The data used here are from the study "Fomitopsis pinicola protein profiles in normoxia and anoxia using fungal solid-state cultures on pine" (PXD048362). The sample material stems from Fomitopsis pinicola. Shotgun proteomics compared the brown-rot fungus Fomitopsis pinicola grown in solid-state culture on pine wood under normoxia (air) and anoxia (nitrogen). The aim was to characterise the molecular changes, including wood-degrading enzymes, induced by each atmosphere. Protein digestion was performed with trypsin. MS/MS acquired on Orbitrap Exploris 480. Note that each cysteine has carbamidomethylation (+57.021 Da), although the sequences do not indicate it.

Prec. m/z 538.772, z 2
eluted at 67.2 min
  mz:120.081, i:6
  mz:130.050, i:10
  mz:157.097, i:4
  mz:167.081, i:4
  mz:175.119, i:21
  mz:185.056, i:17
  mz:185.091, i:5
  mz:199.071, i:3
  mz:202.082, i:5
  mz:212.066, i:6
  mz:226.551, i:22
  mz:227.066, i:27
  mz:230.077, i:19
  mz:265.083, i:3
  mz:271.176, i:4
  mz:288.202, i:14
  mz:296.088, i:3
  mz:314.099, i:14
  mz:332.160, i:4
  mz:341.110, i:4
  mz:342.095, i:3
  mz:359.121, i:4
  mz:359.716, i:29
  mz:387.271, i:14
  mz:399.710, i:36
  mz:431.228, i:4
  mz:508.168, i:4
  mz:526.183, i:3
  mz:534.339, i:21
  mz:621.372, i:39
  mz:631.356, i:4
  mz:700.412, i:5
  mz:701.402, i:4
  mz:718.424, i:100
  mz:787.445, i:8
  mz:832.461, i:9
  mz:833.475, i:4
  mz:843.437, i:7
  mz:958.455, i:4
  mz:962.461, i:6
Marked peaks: imm F at 120.08 | b1 at 130.05 | internal PS-CO at 157.10 | internal PS-H2O at 167.08 | y1 at 175.12 | internal PS at 185.09 | internal DN-CO at 202.08 | b2-H2O at 227.07 | internal DN at 230.08 | y2-NH3 at 271.18 | y2 at 288.20 | internal PSF at 332.16 | b3-H2O at 341.11 | b3-NH3 at 342.10 | b3 at 359.12 | y6++ at 359.72 | y3 at 387.27 | internal PSFV at 431.23 | y4 at 534.34 | y5 at 621.37 | y6-H2O at 700.41 | y6-NH3 at 701.40 | y6 at 718.42 | y7 at 832.46
Possible sequences:
1. [Acetyl]-SDNPSFVLR: confident
Modifications: acetylation on the N-terminus
Theoretical neutral mass: 1075.5298 Da
Matched intensity: 71%
Bond coverage: 8 of 8
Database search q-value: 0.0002
Protein: Enoyl reductase (ER) domain-containing protein (FOMPIDRAFT_1022297, S8FR83)
Location: 2-10
Residues the ladder does not order: none